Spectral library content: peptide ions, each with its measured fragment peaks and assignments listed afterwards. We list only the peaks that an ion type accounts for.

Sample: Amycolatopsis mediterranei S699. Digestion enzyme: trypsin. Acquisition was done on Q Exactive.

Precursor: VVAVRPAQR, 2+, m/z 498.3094
70.066(100) (Imm-P);
72.081(64) (Imm-V);
112.087(15) (Imm-R-NH3);
171.149(87) (a2);
175.119(68) (y1);
199.143(37) (b2);
374.212(14) (y3);
390.728(6) (y7-NH3 2+);
399.240(6) (y7 2+);
448.773(5) (y8 2+);
471.266(47) (y4);
610.347(22) (y5-NH3);
709.414(24) (y6-NH3);
780.448(92) (y7-NH3);
793.502(18) (a8);
821.495(29) (b8);
879.509(17) (y8-NH3)
Conf.: good, 95%